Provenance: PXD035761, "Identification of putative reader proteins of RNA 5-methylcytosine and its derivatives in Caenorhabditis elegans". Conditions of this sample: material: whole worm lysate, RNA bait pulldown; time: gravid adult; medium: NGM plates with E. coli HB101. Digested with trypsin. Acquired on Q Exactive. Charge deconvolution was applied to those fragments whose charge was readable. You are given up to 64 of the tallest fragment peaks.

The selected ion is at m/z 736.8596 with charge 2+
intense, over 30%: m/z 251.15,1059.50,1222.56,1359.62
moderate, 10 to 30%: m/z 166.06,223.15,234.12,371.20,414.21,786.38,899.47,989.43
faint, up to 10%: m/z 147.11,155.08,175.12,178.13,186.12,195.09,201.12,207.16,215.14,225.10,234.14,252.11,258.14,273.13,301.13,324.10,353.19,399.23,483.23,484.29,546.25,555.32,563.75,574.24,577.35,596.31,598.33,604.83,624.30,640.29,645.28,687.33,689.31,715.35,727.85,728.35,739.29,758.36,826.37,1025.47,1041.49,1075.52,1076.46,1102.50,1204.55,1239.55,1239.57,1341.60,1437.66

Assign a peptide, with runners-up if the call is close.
{"LHYC[+57.0215]IAC[+57.0215]AIHSK": "firm"}

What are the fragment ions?
b2 (251.15); y10 (1222.56); y11 (1359.62); y9 (1059.50); b3 (414.21); y3 (371.20); a2 (223.15); b8 (989.43); y7 (786.38); y8 (899.47); b4 (574.24); y10-H2O (1204.55); y3-H2O (353.19); y1 (147.11); internal HS (225.10); b9 (1102.50); y2 (234.14); b5 (687.33); y6 (715.35); internal HY (301.13); internal HY-CO (273.13); b6 (758.36); y5 (555.32); y11-H2O (1341.60); y4 (484.29); internal YC[+57.0215] (324.10); b10 (1239.57); y9-H2O (1041.49); p-H2O 2+ (727.85); a4 (546.25)

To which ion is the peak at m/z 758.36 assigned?
m/z: 758.36 | Ion: b6 | Description: the first 6 residues (LHYCIA), charge 1+

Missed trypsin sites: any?
None.

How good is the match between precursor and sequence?
Calculated m/z 736.8605 implies an error of -1.2 ppm.